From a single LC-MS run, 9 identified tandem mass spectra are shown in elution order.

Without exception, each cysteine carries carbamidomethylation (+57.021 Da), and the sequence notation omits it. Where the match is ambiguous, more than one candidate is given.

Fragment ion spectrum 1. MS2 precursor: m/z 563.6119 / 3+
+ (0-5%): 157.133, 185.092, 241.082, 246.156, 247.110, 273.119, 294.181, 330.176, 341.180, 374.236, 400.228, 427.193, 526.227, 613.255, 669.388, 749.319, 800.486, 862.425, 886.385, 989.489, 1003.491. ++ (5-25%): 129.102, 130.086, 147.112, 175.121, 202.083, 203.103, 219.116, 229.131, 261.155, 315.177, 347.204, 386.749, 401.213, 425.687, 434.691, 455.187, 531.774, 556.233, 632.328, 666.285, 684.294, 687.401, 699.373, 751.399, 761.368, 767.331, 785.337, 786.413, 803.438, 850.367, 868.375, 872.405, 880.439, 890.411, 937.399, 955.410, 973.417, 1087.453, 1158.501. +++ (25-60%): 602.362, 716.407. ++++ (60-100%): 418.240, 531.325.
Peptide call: TTDHTGATTSNALATAR
Match confidence: high
Runners-up: nothing close
Mods: none | Precursor error: +0.8 ppm | Protein match: Nucleoporin (SMACR_06686, A0A8S8ZEC8) | Position in protein: 1433-1449
Fragment matches:
- 175.121: y1
- 185.092: b2-H2O
- 202.083: int(SN)
- 203.103: b2
- 229.131: y2-NH3
- 246.156: y2
- 273.119: int(SNA)
- 330.176: y3-NH3
- 347.204: y3
- 400.228: y4-H2O
- 401.213: y4-NH3
- 418.240: y4
- 427.193: a4
- 434.691: b9-H2O^2
- 455.187: b4
- 531.325: y5
- 556.233: b5
- 602.362: y6
- 613.255: b6
- 666.285: b7-H2O
- 684.294: b7
- 699.373: y7-NH3
- 716.407: y7
- 767.331: b8-H2O
- 785.337: b8
- 786.413: y8-NH3
- 803.438: y8
- 868.375: b9-H2O
- 886.385: b9
- 955.410: b10-H2O
- 973.417: b10
- 1087.453: b11
- 1158.501: b12
Another precursor seems to contribute: KVKETTIEEEELNK, charge 3, m/z 563.97; its peaks: y1 147.112, y2 261.155, y5 632.328, b6 687.401, y6 761.368, b7 800.486, y7 890.411, y8 1003.491

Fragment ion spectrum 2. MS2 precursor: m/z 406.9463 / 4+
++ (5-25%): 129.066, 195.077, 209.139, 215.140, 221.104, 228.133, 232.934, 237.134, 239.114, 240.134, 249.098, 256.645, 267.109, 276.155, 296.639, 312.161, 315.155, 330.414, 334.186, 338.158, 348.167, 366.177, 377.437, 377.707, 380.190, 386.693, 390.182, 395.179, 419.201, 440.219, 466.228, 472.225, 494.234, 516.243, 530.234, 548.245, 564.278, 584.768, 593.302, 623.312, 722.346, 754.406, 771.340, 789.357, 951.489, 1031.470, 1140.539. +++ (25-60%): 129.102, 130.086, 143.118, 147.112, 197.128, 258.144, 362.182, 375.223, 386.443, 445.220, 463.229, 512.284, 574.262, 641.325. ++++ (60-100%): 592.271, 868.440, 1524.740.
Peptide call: EIHTEM(ox)GGLEHVEK
Match confidence: fairly high
Runners-up: nothing close
Mods: oxidation on M6 | Precursor error: -0.1 ppm | Protein match: Charged multivesicular body protein 6 (SMACR_06724, A0A8S8ZNG8) | Position in protein: 108-121
Fragment matches:
- 129.102: y1-H2O
- 130.086: y1-NH3
- 147.112: y1
- 209.139: int(HV-CO)
- 215.140: a2
- 221.104: int(HT-H2O)
- 228.133: int(GGL)
- 237.134: int(HV)
- 239.114: int(HT)
- 249.098: int(EH-H2O)
- 256.645: y4^2
- 258.144: y2-H2O
- 267.109: int(EH)
- 276.155: y2
- 296.639: b5-H2O^2
- 312.161: y5-H2O^2
- 348.167: int(EHV-H2O)
- 362.182: b3-H2O
- 366.177: int(EHV)
- 375.223: y3
- 377.707: y6^2
- 380.190: b3
- 463.229: b4-H2O
- 512.284: y4
- 548.245: b10-H2O^2
- 592.271: b5-H2O
- 623.312: y5-H2O
- 641.325: y5
- 754.406: y6
- 868.440: y8
- 951.489: y9-CH4SO

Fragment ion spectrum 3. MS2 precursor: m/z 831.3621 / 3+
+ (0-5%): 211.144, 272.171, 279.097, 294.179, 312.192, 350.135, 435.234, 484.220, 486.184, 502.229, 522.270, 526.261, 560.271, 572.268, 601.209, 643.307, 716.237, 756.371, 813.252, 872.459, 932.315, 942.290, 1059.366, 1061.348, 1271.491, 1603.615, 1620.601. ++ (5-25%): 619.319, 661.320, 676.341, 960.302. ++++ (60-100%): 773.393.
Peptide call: YDAPLTPSDADDDDEVPGPSYPR
Match confidence: high
Runners-up: nothing close
Mods: none | Precursor error: -0.7 ppm | Protein match: PX domain-containing protein (SMACR_00076, A0A8S8ZIT5) | Position in protein: 47-69
Fragment matches:
- 211.144: int(PL)
- 272.171: y2
- 279.097: b2
- 294.179: int(PLT-H2O)
- 312.192: int(PLT)
- 350.135: b3
- 435.234: y3
- 486.184: int(PSDAD)
- 502.229: int(PGPSY)
- 522.270: y4
- 560.271: b5
- 601.209: int(PSDADD)
- 619.319: y5
- 643.307: b6-H2O
- 661.320: b6
- 676.341: y6
- 756.371: y7-NH3
- 773.393: y7
- 872.459: y8

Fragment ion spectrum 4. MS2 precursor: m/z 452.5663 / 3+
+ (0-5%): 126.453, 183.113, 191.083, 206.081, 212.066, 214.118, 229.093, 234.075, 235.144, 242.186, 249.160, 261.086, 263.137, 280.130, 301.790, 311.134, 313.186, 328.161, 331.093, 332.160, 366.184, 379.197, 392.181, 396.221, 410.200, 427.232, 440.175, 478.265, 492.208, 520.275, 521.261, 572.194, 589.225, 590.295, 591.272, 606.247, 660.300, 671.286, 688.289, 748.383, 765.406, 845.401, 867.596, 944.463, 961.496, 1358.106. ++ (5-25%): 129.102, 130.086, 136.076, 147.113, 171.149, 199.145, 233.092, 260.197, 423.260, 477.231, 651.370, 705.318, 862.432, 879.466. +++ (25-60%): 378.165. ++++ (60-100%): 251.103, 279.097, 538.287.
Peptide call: DYVVNNIDYLK
Match confidence: high
Runners-up: nothing close
Mods: none | Precursor error: +0.1 ppm | Protein match: Fructose-bisphosphate aldolase (SMACR_08213, A0A8S8ZDL3) | Position in protein: 305-315
Fragment matches:
- 129.102: y1-H2O
- 130.086: y1-NH3
- 136.076: Y immonium
- 147.113: y1
- 171.149: int(VV-CO)
- 199.145: int(VV)
- 214.118: int(VN)
- 229.093: int(NN)
- 235.144: int(YV-CO)
- 242.186: y2-H2O
- 251.103: a2
- 260.197: y2
- 261.086: b2-H2O
- 263.137: int(YV)
- 279.097: b2
- 313.186: int(VVN)
- 328.161: int(VNN)
- 378.165: b3
- 392.181: int(IDY)
- 423.260: y3
- 427.232: int(VVNN)
- 477.231: b4
- 520.275: y4-H2O
- 521.261: y4-NH3
- 538.287: y4
- 591.272: b5
- 651.370: y5
- 688.289: b6-NH3
- 705.318: b6
- 748.383: y6-NH3
- 765.406: y6
- 862.432: y7-NH3
- 961.496: y8-NH3

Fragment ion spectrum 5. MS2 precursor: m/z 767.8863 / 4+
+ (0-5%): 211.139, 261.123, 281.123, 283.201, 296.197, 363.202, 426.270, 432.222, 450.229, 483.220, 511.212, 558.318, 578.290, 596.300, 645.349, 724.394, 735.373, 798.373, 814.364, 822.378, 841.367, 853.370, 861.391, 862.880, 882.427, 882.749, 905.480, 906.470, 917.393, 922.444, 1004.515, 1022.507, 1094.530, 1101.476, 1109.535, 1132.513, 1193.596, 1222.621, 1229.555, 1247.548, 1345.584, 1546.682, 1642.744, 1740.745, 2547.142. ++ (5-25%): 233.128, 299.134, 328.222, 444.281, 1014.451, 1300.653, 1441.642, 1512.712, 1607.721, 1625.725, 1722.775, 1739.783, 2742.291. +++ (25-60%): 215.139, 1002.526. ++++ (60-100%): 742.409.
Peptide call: TLLPPPASFSNTDSKPDPSNPYPSNPSLK
Match confidence: fairly high
Runners-up: nothing close
Mods: none | Precursor error: +0.7 ppm | Protein match: Uncharacterized protein (SMACR_00557, A0A8S9A5M3) | Position in protein: 53-81
Fragment matches:
- 215.139: b2
- 233.128: int(PY-CO)
- 261.123: int(PY)
- 281.123: int(PSN-H2O)
- 299.134: int(PSN)
- 328.222: b3
- 363.202: int(PPPA)
- 426.270: y4-H2O
- 444.281: y4
- 483.220: int(PSNPS)
- 511.212: int(PDPSN)
- 558.318: y5
- 596.300: int(PSNPSL)
- 645.349: y6
- 724.394: y7-H2O
- 742.409: y7
- 905.480: y8
- 1002.526: y9
- 1300.653: y12
- 1512.712: y14

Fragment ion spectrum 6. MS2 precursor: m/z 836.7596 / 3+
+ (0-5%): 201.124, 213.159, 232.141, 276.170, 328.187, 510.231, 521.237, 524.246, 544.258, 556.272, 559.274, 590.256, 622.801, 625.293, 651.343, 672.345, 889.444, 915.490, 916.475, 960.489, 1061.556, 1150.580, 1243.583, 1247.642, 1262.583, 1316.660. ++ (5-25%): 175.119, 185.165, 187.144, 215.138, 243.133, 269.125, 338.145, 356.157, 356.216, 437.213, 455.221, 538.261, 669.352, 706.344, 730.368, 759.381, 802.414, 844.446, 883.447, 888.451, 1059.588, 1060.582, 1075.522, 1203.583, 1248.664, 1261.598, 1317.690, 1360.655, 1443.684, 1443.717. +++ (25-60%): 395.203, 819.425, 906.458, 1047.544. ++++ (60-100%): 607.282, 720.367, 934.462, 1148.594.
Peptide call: FKESDVLSPGNSVTLVDLPDYGR
Match confidence: high
Runners-up: nothing close
Mods: none | Precursor error: +1.0 ppm | Protein match: CN hydrolase domain-containing protein (SMACR_06607, A0A8S8ZK34) | Position in protein: 202-224
Fragment matches:
- 175.119: y1
- 185.165: int(VL-CO)
- 187.144: int(TL-CO)
- 201.124: int(LS)
- 213.159: int(VL)
- 215.138: int(TL)
- 232.141: y2
- 269.125: int(PGN)
- 276.170: b2
- 328.187: int(DVL)
- 356.157: int(SPGN)
- 395.203: y3
- 455.221: int(PGNSV)
- 510.231: y4
- 556.272: int(PGNSVT)
- 706.344: b6
- 720.367: y6
- 819.425: b7
- 888.451: b8-H2O
- 906.458: b8
- 934.462: y8
- 1047.544: y9
- 1148.594: y10
- 1243.583: b12-H2O
- 1261.598: b12
- 1443.717: b14-H2O

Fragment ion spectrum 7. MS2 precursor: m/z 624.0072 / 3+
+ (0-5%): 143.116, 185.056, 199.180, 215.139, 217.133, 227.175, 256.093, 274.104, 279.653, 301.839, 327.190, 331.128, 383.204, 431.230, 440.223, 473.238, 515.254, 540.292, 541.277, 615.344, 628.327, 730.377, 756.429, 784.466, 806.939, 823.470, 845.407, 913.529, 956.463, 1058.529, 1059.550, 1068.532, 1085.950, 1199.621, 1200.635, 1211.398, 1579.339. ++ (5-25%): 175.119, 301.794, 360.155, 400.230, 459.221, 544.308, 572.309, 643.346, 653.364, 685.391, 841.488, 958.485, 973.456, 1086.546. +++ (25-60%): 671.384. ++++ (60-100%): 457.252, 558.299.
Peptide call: IPFDVIASDAGLLTGPQR
Match confidence: high
Runners-up: nothing close
Mods: none | Precursor error: +0.1 ppm | Protein match: Bilirubin oxidase (SMACR_07604, A0A8S9A408) | Position in protein: 273-290
Fragment matches:
- 175.119: y1
- 199.180: int(LL-CO)
- 215.139: int(LT)
- 227.175: int(LL)
- 256.093: int(ASD-H2O)
- 274.104: int(ASD)
- 279.653: y5^2
- 327.190: y6-H2O^2
- 331.128: int(SDAG)
- 360.155: int(PFD)
- 383.204: y3-NH3
- 400.230: y3
- 440.223: y4-NH3
- 457.252: y4
- 459.221: int(PFDV)
- 473.238: b4
- 540.292: y5-H2O
- 541.277: y5-NH3
- 544.308: a5
- 558.299: y5
- 572.309: b5
- 643.346: int(PFDVIA)
- 671.384: y6
- 685.391: b6
- 756.429: b7
- 784.466: y7
- 823.470: y8-H2O
- 841.488: y8
- 958.485: b9
- 1068.532: b11-H2O
- 1086.546: b11
- 1199.621: b12

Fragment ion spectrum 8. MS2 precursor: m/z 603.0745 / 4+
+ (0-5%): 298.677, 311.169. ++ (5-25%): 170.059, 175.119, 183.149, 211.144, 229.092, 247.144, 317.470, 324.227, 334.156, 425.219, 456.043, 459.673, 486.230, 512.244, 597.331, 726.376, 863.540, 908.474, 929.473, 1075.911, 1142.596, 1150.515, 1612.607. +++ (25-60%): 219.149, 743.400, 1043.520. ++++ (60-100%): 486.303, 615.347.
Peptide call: VFWPVNNSPLLVNWQEPTLR
Match confidence: fairly high
Runners-up: nothing close
Mods: none | Precursor error: +2.0 ppm | Protein match: laccase (SMACR_08663, A0A8S8ZMV0) | Position in protein: 298-317
Fragment matches:
- 175.119: y1
- 183.149: int(PL-CO)
- 211.144: int(PL)
- 219.149: a2
- 229.092: int(NN)
- 247.144: b2
- 311.169: int(PVN)
- 324.227: int(PLL)
- 334.156: int(FW)
- 486.303: y4
- 512.244: int(PVNNS)
- 597.331: y5-H2O
- 615.347: y5
- 726.376: y6-NH3
- 1043.520: y8
- 1142.596: y9

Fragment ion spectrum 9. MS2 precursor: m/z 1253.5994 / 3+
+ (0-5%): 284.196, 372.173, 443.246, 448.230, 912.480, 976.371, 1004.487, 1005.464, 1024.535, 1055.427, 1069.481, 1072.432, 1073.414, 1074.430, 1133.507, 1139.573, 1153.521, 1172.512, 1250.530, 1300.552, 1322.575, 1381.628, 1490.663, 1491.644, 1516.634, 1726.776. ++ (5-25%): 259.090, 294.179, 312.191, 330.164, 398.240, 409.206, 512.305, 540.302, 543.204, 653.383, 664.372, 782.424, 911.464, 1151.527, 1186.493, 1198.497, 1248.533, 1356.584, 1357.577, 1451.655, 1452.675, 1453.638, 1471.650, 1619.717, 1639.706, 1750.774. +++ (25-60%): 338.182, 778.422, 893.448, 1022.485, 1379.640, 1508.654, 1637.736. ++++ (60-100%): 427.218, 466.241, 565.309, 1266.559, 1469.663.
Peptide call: VIANPDGGTDEETGLPITDIIEELDEEDNVVQYR
Match confidence: fairly high
Runners-up: nothing close
Mods: none | Precursor error: +1.9 ppm | Protein match: DUF3835 domain-containing protein (SMACR_05774, A0A8S8ZNG6) | Position in protein: 125-158
Fragment matches:
- 259.090: int(EE)
- 284.196: b3
- 294.179: int(PIT-H2O)
- 312.191: int(PIT)
- 330.164: int(ITD)
- 338.182: y2
- 372.173: int(IEE)
- 398.240: b4
- 427.218: int(PITD)
- 443.246: int(ITDI)
- 448.230: y3-H2O
- 466.241: y3
- 540.302: int(PITDI)
- 543.204: int(PDGGTD)
- 565.309: y4
- 653.383: int(PITDII)
- 664.372: y5
- 778.422: y6
- 893.448: y7
- 1004.487: y8-H2O
- 1005.464: y8-NH3
- 1022.485: y8
- 1069.481: b11
- 1133.507: y9-H2O
- 1151.527: y9
- 1248.533: y10-H2O
- 1266.559: y10
- 1356.584: b14
- 1357.577: b14 iso1
- 1379.640: y11
- 1451.655: b15-H2O
- 1469.663: b15
- 1490.663: y12-H2O
- 1491.644: y12-NH3
- 1619.717: y13-H2O
- 1637.736: y13

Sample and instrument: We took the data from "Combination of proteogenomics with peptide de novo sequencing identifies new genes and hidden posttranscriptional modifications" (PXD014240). The sample analysed here came from Sordaria macrospora. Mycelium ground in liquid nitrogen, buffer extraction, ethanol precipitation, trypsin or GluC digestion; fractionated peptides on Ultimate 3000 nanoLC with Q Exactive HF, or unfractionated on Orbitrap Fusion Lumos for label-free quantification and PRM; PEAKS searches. Sample details: strain: R19027 (wild type); genotype: wild type; genome: PRJNA391581; material: mycelium; time: 7 days; medium: BMM liquid medium; method: trypsin digestion, pH 8. The protease here was trypsin.